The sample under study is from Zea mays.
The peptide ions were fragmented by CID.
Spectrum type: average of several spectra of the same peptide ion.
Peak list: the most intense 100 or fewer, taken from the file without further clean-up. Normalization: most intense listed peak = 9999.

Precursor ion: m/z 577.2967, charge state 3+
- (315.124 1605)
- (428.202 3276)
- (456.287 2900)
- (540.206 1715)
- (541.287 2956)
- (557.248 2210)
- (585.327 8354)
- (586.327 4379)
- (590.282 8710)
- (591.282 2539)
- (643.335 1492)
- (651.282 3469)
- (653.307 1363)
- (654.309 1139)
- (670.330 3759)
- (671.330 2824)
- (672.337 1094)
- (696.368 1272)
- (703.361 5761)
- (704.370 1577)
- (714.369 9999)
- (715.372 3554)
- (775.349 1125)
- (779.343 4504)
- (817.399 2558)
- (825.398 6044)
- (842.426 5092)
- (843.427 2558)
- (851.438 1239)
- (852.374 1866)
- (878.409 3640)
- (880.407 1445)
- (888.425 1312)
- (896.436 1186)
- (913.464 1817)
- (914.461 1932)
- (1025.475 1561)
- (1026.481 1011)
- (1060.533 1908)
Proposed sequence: INEALEFAQEELAPR (99%)
Modifications: none | Formula: C76H120N20O26 | Explained intensity: 61% | Cleavages seen: 7 of 14 | Order taken from the database: I1-L5, L12-R15
Ion assignments:
  456.287 y4
  585.327 y5
  714.369 y6
  842.426 y7
  913.464 y8
  1060.533 y9
  541.287 b5
  670.330 b6
  817.399 b7
  888.425 b8
  825.398 y7-NH3
  896.436 y8-NH3
  653.307 b6-NH3
  315.124 internal NEA
  428.202 internal NEAL
  586.327 y5 isotope
  654.309 b6-NH3 isotope
  671.330 b6 isotope
  672.337 b6 2nd isotope
  715.372 y6 isotope
  843.427 y7 isotope
  914.461 y8 isotope